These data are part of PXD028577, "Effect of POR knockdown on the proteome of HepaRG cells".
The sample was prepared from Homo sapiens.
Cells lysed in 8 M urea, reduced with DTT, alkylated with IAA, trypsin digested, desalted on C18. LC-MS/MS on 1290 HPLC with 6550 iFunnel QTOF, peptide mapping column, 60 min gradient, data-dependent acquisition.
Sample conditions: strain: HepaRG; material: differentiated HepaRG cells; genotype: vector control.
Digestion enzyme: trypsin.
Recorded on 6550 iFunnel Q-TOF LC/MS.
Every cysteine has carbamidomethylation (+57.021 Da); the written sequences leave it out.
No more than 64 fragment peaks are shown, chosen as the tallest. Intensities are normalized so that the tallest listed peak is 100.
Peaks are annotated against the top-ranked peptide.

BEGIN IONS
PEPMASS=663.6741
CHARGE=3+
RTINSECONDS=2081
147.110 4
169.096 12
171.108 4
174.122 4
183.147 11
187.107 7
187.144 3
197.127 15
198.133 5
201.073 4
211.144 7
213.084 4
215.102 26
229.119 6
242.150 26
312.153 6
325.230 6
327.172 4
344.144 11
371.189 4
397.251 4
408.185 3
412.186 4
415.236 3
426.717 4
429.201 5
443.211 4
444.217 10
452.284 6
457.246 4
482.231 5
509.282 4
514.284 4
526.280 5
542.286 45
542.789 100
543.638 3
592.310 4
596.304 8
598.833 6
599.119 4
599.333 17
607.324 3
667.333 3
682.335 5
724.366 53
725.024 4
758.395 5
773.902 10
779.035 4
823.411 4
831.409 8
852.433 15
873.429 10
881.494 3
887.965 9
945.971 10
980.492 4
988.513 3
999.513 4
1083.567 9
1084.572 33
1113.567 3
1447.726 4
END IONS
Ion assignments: y1 = 147.110 | y3 = 397.251 | y7 = 852.433 | y7²⁺ = 426.717 | y8 = 980.492 | y13 = 1447.726 | y13²⁺ = 724.366 | y14²⁺ = 773.902 | y15²⁺ = 831.409 | y16²⁺ = 887.965 | y16³⁺ = 592.310 | b2 = 215.102 | b4 = 443.211 | b5 = 542.286 | y8-NH3²⁺ = 482.231 | y12-NH3²⁺ = 667.333 | a2 = 187.107 | a5 = 514.284 | internal DVP = 312.153 | internal DID = 344.144 | internal DVGV = 371.189 | internal PDVGVQ = 596.304
Peptide call: VDIDVPDVGVQGPDWHLK
Match probability: 90%
Next best: none
Formula: C90H137N23O28
Calculated mass: 1988.0003 Da
Backbone bonds with an ion: 8 of 17
Organism: Homo sapiens